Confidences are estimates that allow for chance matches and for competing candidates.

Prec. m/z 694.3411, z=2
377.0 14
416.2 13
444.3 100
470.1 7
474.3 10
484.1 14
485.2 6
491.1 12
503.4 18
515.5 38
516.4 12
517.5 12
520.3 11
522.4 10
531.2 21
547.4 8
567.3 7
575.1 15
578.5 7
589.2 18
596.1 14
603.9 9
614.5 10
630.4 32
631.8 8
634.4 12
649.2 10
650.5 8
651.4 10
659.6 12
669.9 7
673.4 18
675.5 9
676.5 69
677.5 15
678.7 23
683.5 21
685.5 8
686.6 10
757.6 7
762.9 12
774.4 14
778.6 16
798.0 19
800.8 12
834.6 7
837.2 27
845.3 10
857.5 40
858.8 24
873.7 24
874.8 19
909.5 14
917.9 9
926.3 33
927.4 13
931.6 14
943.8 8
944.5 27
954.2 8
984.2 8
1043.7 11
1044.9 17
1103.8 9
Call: GSSIWGWVAPDGR (very strong)
Mods: none
Molecular formula: C63H90N18O18
Error: -0.3 ppm
Matched intensity: 29%
Cleavages seen: 5 of 12
Measured neutral mass: 1386.668 Da
Order not shown by the fragments: G1-I4, G6-W7, P10-R13
Ions assigned: y4 (444.3), y5 (515.5), y6 (614.5), y8 (857.5), y9 (1043.7), y9++ (522.4), b5 (531.2), b7 (774.4), b9 (944.5), a5 (503.4), precursor-H2O++ (685.5), y5 isotope (516.4)

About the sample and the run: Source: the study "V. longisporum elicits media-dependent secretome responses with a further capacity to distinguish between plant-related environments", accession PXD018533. Taxonomy: Verticillium longisporum. Conditions of this sample: strain: Vl43; material: culture supernatant (exoproteome); medium: simulated xylem medium; time: 4 days in test medium after 4 days pre-culture. Protein digestion was performed with trypsin. Instrument: LTQ Orbitrap Velos, CID. MS2 resolution: low (0.5 m/z tolerance).